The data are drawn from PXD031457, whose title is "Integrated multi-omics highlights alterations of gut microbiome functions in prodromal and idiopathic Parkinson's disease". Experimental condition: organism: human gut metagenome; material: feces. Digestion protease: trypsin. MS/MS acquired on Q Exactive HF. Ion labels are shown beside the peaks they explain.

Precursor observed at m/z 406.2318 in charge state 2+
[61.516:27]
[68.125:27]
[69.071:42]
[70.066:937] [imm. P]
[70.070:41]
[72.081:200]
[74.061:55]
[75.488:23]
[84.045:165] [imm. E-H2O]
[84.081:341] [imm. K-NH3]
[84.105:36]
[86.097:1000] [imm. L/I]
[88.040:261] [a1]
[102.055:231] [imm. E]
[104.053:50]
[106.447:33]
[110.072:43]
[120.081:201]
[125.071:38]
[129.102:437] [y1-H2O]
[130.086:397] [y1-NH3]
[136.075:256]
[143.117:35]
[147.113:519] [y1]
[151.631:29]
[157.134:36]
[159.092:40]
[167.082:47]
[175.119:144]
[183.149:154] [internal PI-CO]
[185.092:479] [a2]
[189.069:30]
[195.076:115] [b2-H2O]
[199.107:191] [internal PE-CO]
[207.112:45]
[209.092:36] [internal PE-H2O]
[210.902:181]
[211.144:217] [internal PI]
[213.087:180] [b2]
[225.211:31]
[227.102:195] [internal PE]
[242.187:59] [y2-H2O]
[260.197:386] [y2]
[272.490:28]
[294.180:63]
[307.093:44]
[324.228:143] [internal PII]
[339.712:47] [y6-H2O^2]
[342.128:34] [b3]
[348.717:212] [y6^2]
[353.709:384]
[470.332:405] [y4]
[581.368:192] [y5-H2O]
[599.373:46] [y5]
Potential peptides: {"DPEPIIK": "probable, 90%"}
PTMs: none
Mass error: +0.4 ppm
Intensity explained: 77%
Backbone bonds with an ion: 5 of 6
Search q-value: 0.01
Neutral mass: 810.449 Da